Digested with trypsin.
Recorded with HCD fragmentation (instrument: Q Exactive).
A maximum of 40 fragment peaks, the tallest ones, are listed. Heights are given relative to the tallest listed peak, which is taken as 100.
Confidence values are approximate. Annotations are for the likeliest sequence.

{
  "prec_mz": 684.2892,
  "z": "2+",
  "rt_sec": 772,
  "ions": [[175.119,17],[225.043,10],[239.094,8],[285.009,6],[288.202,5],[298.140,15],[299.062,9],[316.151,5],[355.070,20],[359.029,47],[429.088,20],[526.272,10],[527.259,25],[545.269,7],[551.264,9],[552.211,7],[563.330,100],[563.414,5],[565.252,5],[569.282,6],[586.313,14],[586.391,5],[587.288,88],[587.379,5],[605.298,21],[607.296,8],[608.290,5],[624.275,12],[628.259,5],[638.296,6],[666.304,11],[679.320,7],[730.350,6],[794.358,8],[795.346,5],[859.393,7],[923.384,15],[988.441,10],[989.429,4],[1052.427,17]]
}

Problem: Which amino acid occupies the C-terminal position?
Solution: Arginine, written R.

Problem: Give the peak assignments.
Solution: 175.12 is y1, 551.26 is y5, 679.32 is y6, 794.36 is y7, 923.38 is y8, 1052.43 is y9, 316.15 is b3, 730.35 is y7-CH4SO, 859.39 is y8-CH4SO, 988.44 is y9-CH4SO, 298.14 is b3-H2O

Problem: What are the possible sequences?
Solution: {"DSIEEDQSM[Oxidation]AAR": 0.99}

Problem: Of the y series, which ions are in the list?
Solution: y1, y5, y6, y7, y8 and y9.